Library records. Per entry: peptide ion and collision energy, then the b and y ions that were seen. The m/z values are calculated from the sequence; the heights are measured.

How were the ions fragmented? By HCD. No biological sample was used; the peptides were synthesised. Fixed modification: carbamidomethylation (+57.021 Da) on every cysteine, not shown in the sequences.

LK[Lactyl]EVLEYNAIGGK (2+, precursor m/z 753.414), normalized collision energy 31
314.207(100.00) "b2"
443.250(73.73) "b3"
1192.621(71.29) "y11"
964.510(56.59) "y9"
261.156(49.24) "y3"
1063.578(40.62) "y10"
851.426(38.43) "y8"
722.383(32.06) "y7"
559.320(21.40) "y6"
542.318(19.92) "b4"
374.240(18.75) "y4"
445.277(15.44) "y5"
696.872(10.27) "y12 2+"
204.134(6.63) "y2"
147.113(6.32) "y1"
784.445(3.90) "b6"
655.403(3.20) "b5"
1132.589(2.89) "b9"
1392.737(2.15) "y12"
531.279(1.47) "b8 2+"
426.217(0.72) "y8 2+"
1302.694(0.47) "b11"
1245.672(0.16) "b10"

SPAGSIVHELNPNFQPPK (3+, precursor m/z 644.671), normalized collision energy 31
341.218(100.00) "y3"
185.092(52.88) "b2"
827.441(25.34) "y7"
414.224(23.32) "y7 2+"
244.166(18.16) "y2"
874.460(15.41) "y16 2+"
439.722(14.77) "b9 2+"
256.129(14.17) "b3"
838.941(12.38) "y15 2+"
941.484(11.14) "y8"
660.838(8.47) "y11 2+"
730.388(7.89) "y6"
313.151(7.45) "b4"
375.201(5.19) "b8 2+"
147.113(4.97) "y1"
1183.611(4.77) "y10"
878.437(4.74) "b9"
1320.670(4.71) "y11"
1054.568(4.29) "y9"
1105.564(4.21) "b11"
710.373(2.94) "y12 2+"
612.335(2.91) "b7"
513.267(2.88) "b6"
469.277(2.80) "y4"
991.521(2.78) "b10"
553.285(2.69) "b11 2+"
749.394(2.32) "b8"
496.264(1.94) "b10 2+"
658.833(1.94) "b13 2+"
922.986(1.92) "y17 2+"
1419.738(1.16) "y12"
796.397(0.74) "b15 2+"
732.367(0.69) "b14 2+"
400.183(0.65) "b5"
601.812(0.47) "b12 2+"
810.431(0.43) "y14 2+"
766.915(0.33) "y13 2+"
592.309(0.18) "y10 2+"

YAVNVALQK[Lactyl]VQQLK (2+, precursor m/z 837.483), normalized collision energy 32
235.108(100.00) "b2"
1127.678(71.09) "y9"
1056.641(69.53) "y8"
943.557(50.29) "y7"
448.219(42.11) "b4"
147.113(40.60) "y1"
260.197(34.08) "y2"
334.176(30.71) "b3"
815.499(27.32) "y6"
1226.747(26.86) "y10"
615.382(26.29) "y5"
516.314(15.64) "y4"
388.255(14.93) "y3"
1340.790(13.10) "y11"
547.287(12.85) "b5"
618.325(5.28) "b6"
1158.652(4.44) "b10"
1059.583(4.15) "b9"
579.830(3.60) "b10 2+"
859.467(2.17) "b8"
1527.853(2.04) "b13"
1439.858(1.62) "y12"

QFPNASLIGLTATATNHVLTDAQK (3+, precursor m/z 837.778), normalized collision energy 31
820.934(100.00) "y16 2+"
1118.600(74.07) "y22 2+"
675.367(62.89) "y6"
1640.860(45.17) "y16"
276.134(43.16) "b2"
877.476(40.43) "y17 2+"
461.235(39.62) "y4"
346.208(37.30) "y3"
1298.670(36.23) "y12"
1197.622(33.01) "y11"
1119.082(32.91) "b22 2+"
774.436(26.98) "y7"
1126.585(25.34) "y10"
685.357(25.22) "y13 2+"
1470.755(25.20) "y14"
562.283(23.80) "y5"
1025.537(23.45) "y9"
792.423(21.44) "y15 2+"
1070.074(21.03) "y21 2+"
1369.707(20.56) "y13"
911.495(18.58) "y8"
1013.052(17.93) "y20 2+"
275.171(14.26) "y2"
147.113(12.84) "y1"
934.018(7.75) "y18 2+"
649.839(6.65) "y12 2+"
1583.839(5.16) "y15"
735.881(4.37) "y14 2+"
1753.944(3.81) "y17"
1385.742(2.70) "b14"
1041.573(2.65) "b10"
487.230(2.51) "b4"
928.489(2.36) "b9"
977.534(2.27) "y19 2+"
869.450(1.81) "b17 2+"
563.796(1.44) "y10 2+"

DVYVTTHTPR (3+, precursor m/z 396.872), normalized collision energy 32
487.756(100.00) "y8 2+"
712.374(85.06) "y6"
175.119(53.76) "y1"
356.690(50.29) "y6 2+"
510.278(37.28) "y4"
406.225(35.82) "y7 2+"
373.219(32.74) "y3"
215.103(31.49) "b2"
611.326(29.61) "y5"
306.167(23.95) "y5 2+"
272.172(23.63) "y2"
255.643(21.89) "y4 2+"
811.442(7.55) "y7"
537.291(5.37) "y9 2+"
136.589(0.46) "y2 2+"

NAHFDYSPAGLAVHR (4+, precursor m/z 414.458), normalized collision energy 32
274.164(100.00) "y8 3+"
410.743(89.99) "y8 2+"
652.389(80.81) "y6"
411.246(77.93) "y3"
723.426(64.21) "y7"
175.119(62.79) "y1"
482.283(56.15) "y4"
312.178(35.64) "y2"
748.305(35.21) "b6"
585.242(32.89) "b5"
298.187(19.32) "y5 2+"
595.367(16.78) "y5"
323.146(16.32) "b3"
326.698(14.48) "y6 2+"
362.217(14.38) "y7 2+"
514.260(13.53) "y14 3+"
835.337(7.86) "b7"
418.172(7.73) "b7 2+"
241.645(7.73) "y4 2+"
206.127(6.76) "y3 2+"
470.215(6.38) "b4"
186.087(6.27) "b2"
535.791(6.11) "y10 2+"
303.175(5.56) "y9 3+"
454.259(4.43) "y9 2+"
593.304(2.06) "y11 2+"
293.124(1.36) "b5 2+"
820.479(0.95) "y8"
672.323(0.51) "b13 2+"
1060.448(0.47) "b10"

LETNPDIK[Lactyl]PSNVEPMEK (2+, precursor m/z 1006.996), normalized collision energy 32
504.249(100.00) "y4"
1030.487(94.97) "y9"
1555.767(48.73) "y13"
1230.604(40.97) "y10"
243.134(39.18) "b2"
147.113(31.86) "y1"
778.387(26.44) "y13 2+"
783.388(20.26) "b7"
633.291(19.07) "y5"
1458.714(16.37) "y12"
344.182(14.60) "b3"
615.805(13.28) "y10 2+"
276.155(12.62) "y2"
983.504(12.22) "b8"
732.360(12.08) "y6"
933.435(9.42) "y8"
846.403(9.14) "y7"
1737.836(7.50) "b15"
670.304(5.48) "b6"
407.196(5.17) "y3"
641.320(4.12) "b11 2+"
555.277(2.80) "b5"
1509.743(1.92) "b13"

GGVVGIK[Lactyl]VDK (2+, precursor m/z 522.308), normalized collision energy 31
731.430(100.00) "y6"
214.119(72.85) "b3"
830.498(48.61) "y7"
561.324(24.87) "y4"
415.753(17.68) "y7 2+"
361.208(15.50) "y3"
674.408(14.69) "y5"
262.140(11.24) "y2"
147.113(7.42) "y1"
313.187(7.14) "b4"
342.208(4.60) "b7 2+"
370.208(3.27) "b5"
115.050(2.80) "b2"
337.708(2.17) "y5 2+"
366.219(1.23) "y6 2+"
483.293(1.20) "b6"
465.287(0.94) "y8 2+"
929.567(0.87) "y8"
683.409(0.77) "b7"
782.477(0.34) "b8"
897.504(0.08) "b9"
986.588(0.02) "y9"

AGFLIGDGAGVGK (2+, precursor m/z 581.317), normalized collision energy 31
660.331(100.00) "y8"
276.134(86.91) "b3"
773.415(66.70) "y9"
389.218(38.53) "b4"
147.113(29.76) "y1"
488.283(25.83) "y6"
204.134(23.77) "y2"
886.499(12.18) "y10"
603.310(12.11) "y7"
129.066(10.39) "b2"
360.224(9.67) "y4"
517.287(9.31) "y11 2+"
731.372(6.20) "b8"
502.302(4.95) "b5"
443.753(4.72) "y10 2+"
303.203(2.33) "y3"
674.351(2.25) "b7"
1033.568(0.85) "y11"
958.499(0.49) "b11"

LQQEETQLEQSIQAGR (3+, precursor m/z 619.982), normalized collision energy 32
431.236(100.00) "y4"
759.411(98.54) "y7"
631.352(92.63) "y6"
242.150(69.97) "b2"
888.453(64.75) "y8"
175.119(61.62) "y1"
303.178(53.37) "y3"
544.320(46.58) "y5"
628.294(36.69) "b5"
499.251(29.25) "b4"
729.341(24.99) "b6"
1001.537(23.28) "y9"
232.140(21.50) "y2"
370.208(17.65) "b3"
970.484(15.01) "b8"
857.400(11.78) "b7"
272.664(10.47) "y5 2+"
1099.527(6.18) "b9"
380.209(5.69) "y7 2+"
216.122(5.69) "y4 2+"
501.272(3.72) "y9 2+"
1230.644(1.10) "y11"

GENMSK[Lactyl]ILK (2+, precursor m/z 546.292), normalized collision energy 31
660.429(100.00) "y5"
187.071(86.28) "b2"
905.512(75.15) "y7"
147.113(69.63) "y1"
301.114(63.57) "b3"
791.470(45.75) "y6"
260.197(34.33) "y2"
373.281(32.52) "y3"
573.397(25.51) "y4"
473.239(6.88) "b8 2+"
432.155(4.93) "b4"
945.471(4.70) "b8"
519.187(3.56) "b5"
396.238(2.34) "y6 2+"
453.260(2.26) "y7 2+"
832.387(1.49) "b7"
360.155(0.25) "b6 2+"